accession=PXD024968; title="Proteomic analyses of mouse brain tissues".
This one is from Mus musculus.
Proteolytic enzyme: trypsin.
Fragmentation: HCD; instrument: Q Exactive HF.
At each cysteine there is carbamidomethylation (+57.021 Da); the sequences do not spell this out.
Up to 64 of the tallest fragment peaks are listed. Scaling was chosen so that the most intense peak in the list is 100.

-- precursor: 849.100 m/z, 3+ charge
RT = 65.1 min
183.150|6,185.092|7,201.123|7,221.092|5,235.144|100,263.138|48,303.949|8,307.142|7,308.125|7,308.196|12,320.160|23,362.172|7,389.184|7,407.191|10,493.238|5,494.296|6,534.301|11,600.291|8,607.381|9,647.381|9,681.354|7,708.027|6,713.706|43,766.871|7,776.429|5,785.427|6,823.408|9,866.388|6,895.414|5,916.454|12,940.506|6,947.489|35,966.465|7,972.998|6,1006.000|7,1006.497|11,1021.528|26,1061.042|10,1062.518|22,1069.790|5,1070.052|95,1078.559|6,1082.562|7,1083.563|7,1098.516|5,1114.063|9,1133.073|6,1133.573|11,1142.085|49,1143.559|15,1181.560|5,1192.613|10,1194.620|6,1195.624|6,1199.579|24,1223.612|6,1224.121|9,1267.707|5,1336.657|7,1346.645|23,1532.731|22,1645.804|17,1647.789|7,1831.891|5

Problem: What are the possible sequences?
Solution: VYGSPPISVLWFHDGNEISSGRK
Match probability: 0.99
Alternatives: none

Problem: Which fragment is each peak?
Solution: internal SP = 185.09; internal IS = 201.12; internal YG = 221.09; a2 = 235.14; b2 = 263.14; internal YGS = 308.13; internal PPI = 308.20; b3 = 320.16; b4-18 = 389.18; b4 = 407.19; internal PPISV = 494.30; y5 = 534.30; y11^2 = 600.29; internal PPISVL = 607.38; y6 = 647.38; y13^2 = 766.87; y7 = 776.43; y14^2 = 823.41; y16^2 = 916.45; y9 = 947.49; y17^2 = 973.00; b18^2 = 1006.50; y18^2 = 1021.53; y19-18^2 = 1061.04; y10 = 1062.52; y19^2 = 1070.05; y21-18^2 = 1133.07; y21-17^2 = 1133.57; y21^2 = 1142.09; y11-18 = 1181.56; y11 = 1199.58; y22^2 = 1223.61; y22^2 iso1 = 1224.12; y12 = 1346.65; y13 = 1532.73; y14 = 1645.80; y16 = 1831.89